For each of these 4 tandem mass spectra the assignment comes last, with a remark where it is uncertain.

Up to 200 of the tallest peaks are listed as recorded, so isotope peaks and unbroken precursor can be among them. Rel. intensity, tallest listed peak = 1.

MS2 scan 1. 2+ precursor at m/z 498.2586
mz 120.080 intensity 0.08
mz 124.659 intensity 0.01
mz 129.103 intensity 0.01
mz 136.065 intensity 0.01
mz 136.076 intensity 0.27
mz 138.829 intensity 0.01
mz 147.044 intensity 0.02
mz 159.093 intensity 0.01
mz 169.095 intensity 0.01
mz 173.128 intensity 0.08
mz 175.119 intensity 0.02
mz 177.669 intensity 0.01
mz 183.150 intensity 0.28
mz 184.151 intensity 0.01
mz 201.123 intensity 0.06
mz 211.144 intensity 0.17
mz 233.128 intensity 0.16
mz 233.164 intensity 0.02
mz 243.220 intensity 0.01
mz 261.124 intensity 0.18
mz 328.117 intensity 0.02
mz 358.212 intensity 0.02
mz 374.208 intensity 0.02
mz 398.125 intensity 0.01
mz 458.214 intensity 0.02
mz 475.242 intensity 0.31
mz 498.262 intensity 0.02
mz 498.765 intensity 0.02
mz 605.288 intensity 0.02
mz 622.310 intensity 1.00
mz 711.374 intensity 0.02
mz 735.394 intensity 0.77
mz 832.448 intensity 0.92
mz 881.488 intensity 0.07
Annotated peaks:
m/z 175.119: y1 +R
m/z 475.242: y4 +GGW
m/z 622.310: y5 +F
m/z 735.394: y6 +L
m/z 832.448: y7 +P
m/z 261.124: b2 +YP
m/z 374.208: b3 +L
m/z 458.214: y4-NH3
m/z 605.288: y5-NH3
m/z 233.128: a2
m/z 498.262: prec++
m/z 183.150: int. PL-CO
m/z 211.144: int. PL
m/z 358.212: int. PLF
m/z 120.080: imm. F
m/z 136.076: imm. Y
m/z 159.093: imm. W
m/z 184.151: int. PL-CO M+1
m/z 498.765: prec++ M+1
Call: YPLFGGWR, 0.99
Mods: none
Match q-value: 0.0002
Precursor neutral mass: 994.503 Da

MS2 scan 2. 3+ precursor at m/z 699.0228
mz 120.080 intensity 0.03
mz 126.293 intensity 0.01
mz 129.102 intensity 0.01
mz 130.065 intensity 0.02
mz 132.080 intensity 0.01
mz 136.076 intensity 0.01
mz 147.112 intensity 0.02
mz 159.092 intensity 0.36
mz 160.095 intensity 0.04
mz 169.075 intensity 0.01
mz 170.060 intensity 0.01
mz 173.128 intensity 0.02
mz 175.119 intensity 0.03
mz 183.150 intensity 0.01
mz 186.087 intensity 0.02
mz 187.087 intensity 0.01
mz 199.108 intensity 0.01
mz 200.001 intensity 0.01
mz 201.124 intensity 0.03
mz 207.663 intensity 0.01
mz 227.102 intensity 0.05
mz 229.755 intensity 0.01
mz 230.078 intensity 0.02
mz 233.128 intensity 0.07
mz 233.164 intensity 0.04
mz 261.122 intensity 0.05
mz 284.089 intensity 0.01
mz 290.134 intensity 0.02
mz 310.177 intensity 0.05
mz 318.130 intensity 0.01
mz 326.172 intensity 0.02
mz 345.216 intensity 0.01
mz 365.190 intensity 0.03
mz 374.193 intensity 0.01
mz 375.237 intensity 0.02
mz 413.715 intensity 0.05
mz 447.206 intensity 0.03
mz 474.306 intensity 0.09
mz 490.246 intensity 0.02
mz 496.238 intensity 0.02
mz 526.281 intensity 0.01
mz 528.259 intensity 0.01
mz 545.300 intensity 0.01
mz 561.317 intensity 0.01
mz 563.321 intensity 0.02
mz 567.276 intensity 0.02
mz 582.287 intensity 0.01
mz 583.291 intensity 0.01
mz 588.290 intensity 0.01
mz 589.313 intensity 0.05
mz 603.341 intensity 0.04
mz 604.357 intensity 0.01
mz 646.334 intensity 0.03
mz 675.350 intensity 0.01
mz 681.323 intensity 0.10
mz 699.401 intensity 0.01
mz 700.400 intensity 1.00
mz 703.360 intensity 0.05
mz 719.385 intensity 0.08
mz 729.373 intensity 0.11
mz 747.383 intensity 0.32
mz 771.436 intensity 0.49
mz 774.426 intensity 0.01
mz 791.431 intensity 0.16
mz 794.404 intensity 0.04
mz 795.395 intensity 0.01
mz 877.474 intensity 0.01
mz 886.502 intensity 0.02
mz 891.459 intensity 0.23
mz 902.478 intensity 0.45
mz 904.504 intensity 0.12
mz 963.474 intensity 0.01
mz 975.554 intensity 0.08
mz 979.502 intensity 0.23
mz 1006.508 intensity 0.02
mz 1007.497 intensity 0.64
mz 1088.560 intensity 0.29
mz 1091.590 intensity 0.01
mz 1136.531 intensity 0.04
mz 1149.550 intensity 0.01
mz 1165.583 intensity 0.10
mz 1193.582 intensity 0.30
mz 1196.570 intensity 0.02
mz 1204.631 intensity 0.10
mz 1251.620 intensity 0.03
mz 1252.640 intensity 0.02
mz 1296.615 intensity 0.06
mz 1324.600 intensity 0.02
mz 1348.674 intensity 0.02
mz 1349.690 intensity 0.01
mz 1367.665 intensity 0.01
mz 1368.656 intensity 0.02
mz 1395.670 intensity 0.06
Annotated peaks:
m/z 175.119: y1 +R
m/z 375.237: y3 +VT
m/z 474.306: y4 +V
m/z 603.341: y5 +E
m/z 771.436: y7 +AP
m/z 902.478: y8 +M
m/z 1088.560: y9 +W
m/z 1251.620: y10 +Y
m/z 1348.674: y11 +P
m/z 490.246: b4
m/z 589.313: b5 +V
m/z 646.334: b6 +G
m/z 747.383: b7 +T
m/z 374.193: b7++
m/z 1007.497: b9 +PY
m/z 1193.582: b10 +W
m/z 1395.670: b12 +MA
m/z 794.404: y14-H2O++
m/z 729.373: b7-H2O
m/z 365.190: b7-H2O++
m/z 413.715: b8-H2O++
m/z 588.290: b10-H2O++
m/z 561.317: a5
m/z 719.385: a7
m/z 979.502: a9
m/z 1165.583: a10
m/z 1367.665: a12
m/z 173.128: int. VT-CO
m/z 199.108: int. TP
m/z 201.124: int. VT
m/z 227.102: int. PE
m/z 233.128: int. PY-CO
m/z 261.122: int. PY
m/z 290.134: int. WM-CO
m/z 318.130: int. WM
m/z 326.172: int. PEV
m/z 447.206: int. PYW
m/z 136.076: imm. Y
m/z 159.092: imm. W
m/z 160.095: imm. W M+1
Call: RTTMVGTPYWMAPEVVTR, 0.99
Mods: none
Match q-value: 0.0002
Precursor neutral mass: 2094.047 Da

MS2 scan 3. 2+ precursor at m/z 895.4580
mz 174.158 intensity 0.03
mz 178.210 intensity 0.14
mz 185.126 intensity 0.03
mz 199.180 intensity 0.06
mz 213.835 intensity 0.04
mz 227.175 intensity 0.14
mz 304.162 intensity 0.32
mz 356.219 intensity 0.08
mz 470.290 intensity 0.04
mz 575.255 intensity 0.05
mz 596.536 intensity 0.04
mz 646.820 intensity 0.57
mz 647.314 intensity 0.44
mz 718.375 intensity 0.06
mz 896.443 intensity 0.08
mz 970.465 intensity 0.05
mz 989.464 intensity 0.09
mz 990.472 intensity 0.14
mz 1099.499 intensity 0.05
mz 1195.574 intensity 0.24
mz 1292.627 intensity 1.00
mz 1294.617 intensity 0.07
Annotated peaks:
m/z 304.162: y2 +ER
m/z 718.375: y6
m/z 970.465: y8 +HD
m/z 1195.574: y10 +PQ
m/z 1292.627: y11 +P
m/z 646.820: y11++
m/z 227.175: b2 +LL
m/z 356.219: b3 +E
m/z 199.180: a2
m/z 575.255: int. PPQHD
Call: LLEAAPPQHDVTVDER, 0.90
Mods: none
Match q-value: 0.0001
Precursor neutral mass: 1788.901 Da

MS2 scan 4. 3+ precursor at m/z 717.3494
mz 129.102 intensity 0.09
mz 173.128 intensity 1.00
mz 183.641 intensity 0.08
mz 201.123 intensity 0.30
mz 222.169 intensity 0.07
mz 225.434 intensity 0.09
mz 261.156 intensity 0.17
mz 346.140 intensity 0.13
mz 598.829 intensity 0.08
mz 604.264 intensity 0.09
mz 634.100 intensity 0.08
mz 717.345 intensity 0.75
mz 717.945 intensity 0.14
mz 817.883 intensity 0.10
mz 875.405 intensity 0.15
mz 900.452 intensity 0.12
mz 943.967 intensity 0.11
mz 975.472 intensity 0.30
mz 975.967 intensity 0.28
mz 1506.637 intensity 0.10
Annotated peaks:
m/z 261.156: y2 +NK
m/z 817.883: y14++
m/z 875.405: y15++ +D
m/z 975.472: y17++ +SL
m/z 201.123: b2 +SL
m/z 129.102: y1-H2O
m/z 173.128: a2
m/z 717.345: prec+++
m/z 975.967: y17++ M+1
Call: SLSLDDDDM(+15.99)AREVAELLNK, 0.60
Precursor neutral mass: 2149.026 Da

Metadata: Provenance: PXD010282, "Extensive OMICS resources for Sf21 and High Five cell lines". The study's record names Spodoptera frugiperda and Trichoplusia ni. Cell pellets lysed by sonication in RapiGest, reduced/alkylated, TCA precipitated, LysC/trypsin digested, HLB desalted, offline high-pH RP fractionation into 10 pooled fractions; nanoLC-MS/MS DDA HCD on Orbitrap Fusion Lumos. Protease used: trypsin. Fragments with a clear isotope pattern were recalculated as singly charged ions.